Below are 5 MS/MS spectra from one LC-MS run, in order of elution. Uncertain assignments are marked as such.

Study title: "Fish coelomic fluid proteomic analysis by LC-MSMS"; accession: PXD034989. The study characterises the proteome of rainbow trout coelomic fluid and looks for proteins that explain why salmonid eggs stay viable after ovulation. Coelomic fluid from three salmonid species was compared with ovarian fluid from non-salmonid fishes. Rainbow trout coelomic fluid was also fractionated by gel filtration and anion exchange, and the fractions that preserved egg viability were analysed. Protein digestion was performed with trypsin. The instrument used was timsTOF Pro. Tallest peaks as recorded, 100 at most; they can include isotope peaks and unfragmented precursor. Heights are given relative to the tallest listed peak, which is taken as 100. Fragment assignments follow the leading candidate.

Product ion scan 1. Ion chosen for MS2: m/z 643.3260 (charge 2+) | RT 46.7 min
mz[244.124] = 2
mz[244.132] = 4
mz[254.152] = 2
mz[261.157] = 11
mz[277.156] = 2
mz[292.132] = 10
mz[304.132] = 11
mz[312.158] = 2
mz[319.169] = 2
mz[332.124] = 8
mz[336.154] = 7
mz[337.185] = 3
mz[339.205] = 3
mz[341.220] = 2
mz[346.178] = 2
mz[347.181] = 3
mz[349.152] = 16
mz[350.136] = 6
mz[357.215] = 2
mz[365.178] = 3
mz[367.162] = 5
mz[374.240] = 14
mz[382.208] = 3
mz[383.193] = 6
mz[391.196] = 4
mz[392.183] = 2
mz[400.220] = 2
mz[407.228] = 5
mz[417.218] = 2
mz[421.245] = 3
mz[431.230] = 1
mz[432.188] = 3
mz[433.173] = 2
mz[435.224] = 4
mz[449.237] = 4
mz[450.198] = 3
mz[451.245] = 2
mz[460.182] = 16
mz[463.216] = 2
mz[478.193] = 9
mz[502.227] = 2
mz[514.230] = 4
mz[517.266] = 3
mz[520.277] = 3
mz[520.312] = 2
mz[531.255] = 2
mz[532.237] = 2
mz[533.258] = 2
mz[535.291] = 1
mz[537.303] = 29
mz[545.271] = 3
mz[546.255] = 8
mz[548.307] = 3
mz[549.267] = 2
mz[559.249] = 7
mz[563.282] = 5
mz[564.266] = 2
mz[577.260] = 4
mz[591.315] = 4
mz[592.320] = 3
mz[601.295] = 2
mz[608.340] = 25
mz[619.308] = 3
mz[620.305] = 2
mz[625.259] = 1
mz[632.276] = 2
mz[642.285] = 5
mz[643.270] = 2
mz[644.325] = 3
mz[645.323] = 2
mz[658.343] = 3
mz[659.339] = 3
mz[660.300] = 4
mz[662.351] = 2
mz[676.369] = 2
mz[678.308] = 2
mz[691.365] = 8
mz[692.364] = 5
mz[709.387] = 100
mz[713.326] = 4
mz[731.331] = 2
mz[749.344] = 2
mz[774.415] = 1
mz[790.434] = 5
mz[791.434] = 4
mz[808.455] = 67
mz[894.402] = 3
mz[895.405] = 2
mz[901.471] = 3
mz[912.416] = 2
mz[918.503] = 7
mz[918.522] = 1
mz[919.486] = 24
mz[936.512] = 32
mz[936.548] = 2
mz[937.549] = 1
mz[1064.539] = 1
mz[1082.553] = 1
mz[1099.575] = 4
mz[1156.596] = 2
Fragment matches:
* 261.157 = y2 +NK
* 374.240 = y3 +L
* 537.303 = y4 +Y
* 608.340 = y5 +A
* 709.387 = y6 +T
* 808.455 = y7 +V
* 936.512 = y8 +Q
* 1099.575 = y9 +Y
* 1156.596 = y10 +G
* 350.136 = b3 +EGY
* 478.193 = b4 +Q
* 577.260 = b5 +V
* 678.308 = b6 +T
* 749.344 = b7 +A
* 912.416 = b8 +Y
* 244.132 = y2-17
* 357.215 = y3-17
* 520.277 = y4-17
* 591.315 = y5-17
* 918.503 = y8-18
* 919.486 = y8-17
* 1082.553 = y9-17
* 332.124 = b3-18
* 460.182 = b4-18
* 559.249 = b5-18
* 660.300 = b6-18
* 731.331 = b7-18
* 894.402 = b8-18
* 450.198 = a4
* 549.267 = a5
* 277.156 = YL internal
* 336.154 = TAY internal
* 349.152 = GYQ internal
* 391.196 = YQV internal
* 400.220 = QVTA internal
* 435.224 = VTAY internal
* 449.237 = TAYL internal
* 592.320 = y5-17 iso1
* 895.405 = b8-18 iso1
First choice: EGYQVTAYLNK
Estimated confidence: almost certain, 99%
Chemical formula: C58H88N14O19

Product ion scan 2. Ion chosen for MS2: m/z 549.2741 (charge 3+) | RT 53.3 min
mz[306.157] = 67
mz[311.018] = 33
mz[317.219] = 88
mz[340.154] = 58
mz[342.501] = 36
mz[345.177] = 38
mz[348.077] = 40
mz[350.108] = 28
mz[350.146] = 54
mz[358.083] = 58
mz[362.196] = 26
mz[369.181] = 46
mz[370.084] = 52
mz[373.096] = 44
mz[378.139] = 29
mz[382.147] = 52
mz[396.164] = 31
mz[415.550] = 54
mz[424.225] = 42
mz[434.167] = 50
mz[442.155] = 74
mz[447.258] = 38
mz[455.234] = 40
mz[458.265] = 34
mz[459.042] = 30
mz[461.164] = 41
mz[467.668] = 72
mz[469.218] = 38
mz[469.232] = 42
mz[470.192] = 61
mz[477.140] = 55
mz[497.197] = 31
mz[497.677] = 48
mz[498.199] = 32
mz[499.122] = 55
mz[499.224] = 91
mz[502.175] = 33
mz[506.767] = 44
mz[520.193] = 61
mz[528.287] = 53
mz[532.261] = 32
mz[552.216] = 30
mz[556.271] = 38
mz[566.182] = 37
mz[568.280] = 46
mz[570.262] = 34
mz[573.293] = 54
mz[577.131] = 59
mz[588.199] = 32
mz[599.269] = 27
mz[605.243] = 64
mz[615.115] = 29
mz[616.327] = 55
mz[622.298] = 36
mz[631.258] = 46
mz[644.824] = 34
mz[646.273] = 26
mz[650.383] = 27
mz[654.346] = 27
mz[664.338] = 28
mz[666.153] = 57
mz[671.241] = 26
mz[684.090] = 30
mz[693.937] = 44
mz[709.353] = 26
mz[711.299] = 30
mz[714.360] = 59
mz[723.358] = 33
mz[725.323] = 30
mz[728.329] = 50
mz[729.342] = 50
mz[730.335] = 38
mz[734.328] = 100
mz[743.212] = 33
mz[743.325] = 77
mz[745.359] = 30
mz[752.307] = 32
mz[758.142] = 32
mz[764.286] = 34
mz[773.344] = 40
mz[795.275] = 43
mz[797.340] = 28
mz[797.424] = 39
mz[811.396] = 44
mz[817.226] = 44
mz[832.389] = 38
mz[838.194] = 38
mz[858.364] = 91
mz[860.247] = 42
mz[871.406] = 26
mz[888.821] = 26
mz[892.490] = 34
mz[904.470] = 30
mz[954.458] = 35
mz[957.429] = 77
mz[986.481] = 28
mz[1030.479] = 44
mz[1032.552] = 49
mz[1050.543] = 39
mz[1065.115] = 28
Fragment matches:
* 317.219 = y3 +IGK
* 1050.543 = y10
* 644.824 = y12^2+ +TH
* 709.353 = y13^2+ +E
* 743.325 = b6
* 957.429 = b8 +VD
* 1032.552 = y10-18
* 340.154 = b3-18
* 725.323 = b6-18
* 570.262 = b10-18^2+
First choice: VEETHFVDLSGDIGK
Estimated confidence: highly likely, 90%
Chemical formula: C72H112N18O26 | Protein: Complement C4B (Chido/Rodgers blood group) (LOC115186072, A0A673XMC1) | Position in protein: 922-936

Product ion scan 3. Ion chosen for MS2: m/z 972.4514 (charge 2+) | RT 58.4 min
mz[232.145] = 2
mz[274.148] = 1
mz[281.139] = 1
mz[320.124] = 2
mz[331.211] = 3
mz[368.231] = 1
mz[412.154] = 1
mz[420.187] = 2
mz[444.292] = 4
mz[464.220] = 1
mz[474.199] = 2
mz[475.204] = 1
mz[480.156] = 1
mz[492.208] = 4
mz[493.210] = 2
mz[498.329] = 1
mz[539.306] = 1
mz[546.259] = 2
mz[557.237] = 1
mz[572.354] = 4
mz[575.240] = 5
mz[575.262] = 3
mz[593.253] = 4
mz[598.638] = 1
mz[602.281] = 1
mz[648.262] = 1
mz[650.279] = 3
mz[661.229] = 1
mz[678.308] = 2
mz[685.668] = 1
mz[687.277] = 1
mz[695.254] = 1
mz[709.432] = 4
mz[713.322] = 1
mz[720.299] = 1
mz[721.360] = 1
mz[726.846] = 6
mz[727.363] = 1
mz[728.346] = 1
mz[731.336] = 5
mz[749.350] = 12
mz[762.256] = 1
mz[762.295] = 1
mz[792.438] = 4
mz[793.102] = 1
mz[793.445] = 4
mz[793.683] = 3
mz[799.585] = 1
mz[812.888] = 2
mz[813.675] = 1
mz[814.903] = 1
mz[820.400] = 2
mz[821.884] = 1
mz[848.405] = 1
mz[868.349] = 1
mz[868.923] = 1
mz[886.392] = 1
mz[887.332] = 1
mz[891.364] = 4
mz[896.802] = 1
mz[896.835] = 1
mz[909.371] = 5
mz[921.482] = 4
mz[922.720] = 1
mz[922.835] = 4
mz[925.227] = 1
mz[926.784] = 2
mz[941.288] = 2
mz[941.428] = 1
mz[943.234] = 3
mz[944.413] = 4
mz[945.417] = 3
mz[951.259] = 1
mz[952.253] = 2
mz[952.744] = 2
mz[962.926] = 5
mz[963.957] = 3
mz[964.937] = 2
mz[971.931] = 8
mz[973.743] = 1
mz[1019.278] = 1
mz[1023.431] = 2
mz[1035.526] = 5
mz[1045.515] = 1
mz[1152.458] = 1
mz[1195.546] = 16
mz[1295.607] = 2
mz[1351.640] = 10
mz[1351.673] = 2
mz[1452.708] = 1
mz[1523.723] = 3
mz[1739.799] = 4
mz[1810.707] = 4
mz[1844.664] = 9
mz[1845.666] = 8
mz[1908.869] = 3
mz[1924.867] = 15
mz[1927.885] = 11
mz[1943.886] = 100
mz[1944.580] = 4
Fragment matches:
* 232.145 = y2 +GR
* 331.211 = y3 +V
* 444.292 = y4 +L
* 572.354 = y5 +Q
* 792.438 = y7 +GY
* 921.482 = y8 +E
* 1035.526 = y9 +N
* 1195.546 = y10 +C(+57.02)
* 1351.640 = y12 +GV
* 1452.708 = y13 +T
* 726.846 = y13^2+
* 1523.723 = y14 +A
* 812.888 = y15^2+ +T
* 1739.799 = y16 +D
* 320.124 = b3 +FGD
* 492.208 = b5 +TA
* 593.253 = b6 +T
* 650.279 = b7 +G
* 749.350 = b8 +V
* 909.371 = b9 +C(+57.02)
* 1023.431 = b10 +N
* 1152.458 = b11 +E
* 474.199 = b5-18
* 575.240 = b6-18
* 731.336 = b8-18
* 891.364 = b9-18
* 1943.886 = prec
* 493.210 = b5 iso1
* 793.445 = y7 iso1
First choice: FGDTATGVC(+57.02)NEGYQLVGR
Estimated confidence: almost certain, 99%
Chemical formula: C82H126N24O29S

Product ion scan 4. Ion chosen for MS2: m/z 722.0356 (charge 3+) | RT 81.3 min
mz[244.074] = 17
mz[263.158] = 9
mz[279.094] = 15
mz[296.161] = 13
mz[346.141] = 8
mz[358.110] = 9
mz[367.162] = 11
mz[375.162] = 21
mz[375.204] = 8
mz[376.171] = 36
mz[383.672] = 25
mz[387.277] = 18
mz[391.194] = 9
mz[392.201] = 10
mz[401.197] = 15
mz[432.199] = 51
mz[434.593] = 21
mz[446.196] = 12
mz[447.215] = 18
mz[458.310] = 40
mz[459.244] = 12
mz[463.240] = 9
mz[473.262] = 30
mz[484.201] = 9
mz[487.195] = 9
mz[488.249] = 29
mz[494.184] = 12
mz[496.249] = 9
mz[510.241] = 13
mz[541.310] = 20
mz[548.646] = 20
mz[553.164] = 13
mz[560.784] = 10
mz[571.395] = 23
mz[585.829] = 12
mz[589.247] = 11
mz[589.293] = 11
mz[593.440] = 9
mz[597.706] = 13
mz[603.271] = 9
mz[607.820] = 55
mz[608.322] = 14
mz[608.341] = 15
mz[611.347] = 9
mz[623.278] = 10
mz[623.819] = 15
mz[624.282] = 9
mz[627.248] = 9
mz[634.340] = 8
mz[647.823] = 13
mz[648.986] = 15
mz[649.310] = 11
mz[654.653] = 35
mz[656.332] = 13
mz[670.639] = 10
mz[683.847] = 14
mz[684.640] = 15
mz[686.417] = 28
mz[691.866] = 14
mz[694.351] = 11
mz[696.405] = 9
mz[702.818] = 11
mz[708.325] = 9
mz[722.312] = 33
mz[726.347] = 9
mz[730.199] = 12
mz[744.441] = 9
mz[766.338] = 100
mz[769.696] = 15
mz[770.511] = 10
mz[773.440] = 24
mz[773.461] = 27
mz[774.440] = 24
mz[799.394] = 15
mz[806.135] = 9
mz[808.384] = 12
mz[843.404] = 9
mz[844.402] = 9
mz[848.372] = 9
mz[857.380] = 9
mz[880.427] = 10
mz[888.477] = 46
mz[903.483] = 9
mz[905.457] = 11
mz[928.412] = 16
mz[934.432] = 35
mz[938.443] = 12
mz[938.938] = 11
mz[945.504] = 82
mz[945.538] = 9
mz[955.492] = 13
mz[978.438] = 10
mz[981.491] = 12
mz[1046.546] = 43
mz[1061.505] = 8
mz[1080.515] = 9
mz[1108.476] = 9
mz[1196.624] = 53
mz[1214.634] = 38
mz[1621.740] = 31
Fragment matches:
* 387.277 = y3 +LVR
* 458.310 = y4 +A
* 571.395 = y5 +I
* 686.417 = y6 +D
* 773.461 = y7 +S
* 888.477 = y8 +D
* 945.504 = y9 +G
* 473.262 = y9^2+
* 1046.546 = y10 +T
* 1214.634 = y12 +PA
* 607.820 = y12^2+
* 1196.624 = y12-18
* 656.332 = y13-18^2+
* 981.491 = y18-18^2+
* 488.249 = IPYN internal
* 608.322 = y12^2+ iso1
First choice: AIPYNLYDPATGDSDIALVR
Estimated confidence: highly likely, 90%
Chemical formula: C97H150N24O32

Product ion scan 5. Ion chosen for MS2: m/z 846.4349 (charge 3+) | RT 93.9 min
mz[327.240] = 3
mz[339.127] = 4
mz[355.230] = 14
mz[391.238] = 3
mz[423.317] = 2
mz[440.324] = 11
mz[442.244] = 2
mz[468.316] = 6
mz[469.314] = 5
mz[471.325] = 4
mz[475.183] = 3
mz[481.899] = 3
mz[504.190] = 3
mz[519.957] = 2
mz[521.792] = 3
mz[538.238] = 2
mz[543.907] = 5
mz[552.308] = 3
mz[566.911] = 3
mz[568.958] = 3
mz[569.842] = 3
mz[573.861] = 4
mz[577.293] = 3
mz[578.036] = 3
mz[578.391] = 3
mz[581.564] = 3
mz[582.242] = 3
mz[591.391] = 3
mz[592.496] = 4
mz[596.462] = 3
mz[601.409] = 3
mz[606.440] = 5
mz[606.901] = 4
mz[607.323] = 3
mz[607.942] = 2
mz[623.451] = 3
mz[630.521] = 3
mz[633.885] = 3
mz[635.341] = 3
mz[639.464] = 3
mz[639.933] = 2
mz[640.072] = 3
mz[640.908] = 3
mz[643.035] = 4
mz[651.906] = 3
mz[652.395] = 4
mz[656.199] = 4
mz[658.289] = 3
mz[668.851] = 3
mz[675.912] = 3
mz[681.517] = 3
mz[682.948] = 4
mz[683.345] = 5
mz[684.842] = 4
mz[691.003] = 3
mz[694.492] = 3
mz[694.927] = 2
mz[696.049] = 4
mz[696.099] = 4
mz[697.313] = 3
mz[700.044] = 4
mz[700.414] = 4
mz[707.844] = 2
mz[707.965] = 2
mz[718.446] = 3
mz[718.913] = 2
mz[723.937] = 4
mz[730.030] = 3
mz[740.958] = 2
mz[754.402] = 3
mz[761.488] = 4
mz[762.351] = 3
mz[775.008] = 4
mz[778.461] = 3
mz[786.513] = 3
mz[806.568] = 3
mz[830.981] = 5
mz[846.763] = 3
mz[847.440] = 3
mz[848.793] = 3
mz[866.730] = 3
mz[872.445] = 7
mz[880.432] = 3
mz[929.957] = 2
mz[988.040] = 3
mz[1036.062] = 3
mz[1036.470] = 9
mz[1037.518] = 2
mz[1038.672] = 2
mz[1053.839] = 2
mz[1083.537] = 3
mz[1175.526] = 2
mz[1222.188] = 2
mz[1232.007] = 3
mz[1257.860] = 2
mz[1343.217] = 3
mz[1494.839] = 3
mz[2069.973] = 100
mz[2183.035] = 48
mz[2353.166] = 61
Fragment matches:
* 391.238 = y3 +LMK
* 2069.973 = y17
* 2183.035 = y18 +L
* 2353.166 = y20 +GL
* 355.230 = b4
* 468.316 = b5 +L
* 1083.537 = y18-17^2+
* 327.240 = a4
* 440.324 = a5
* 475.183 = PDDF internal
First choice: ALGLLPDDFVEDKETEINFLMK
Estimated confidence: about even, 60%
Other contenders: other (about even, 40%)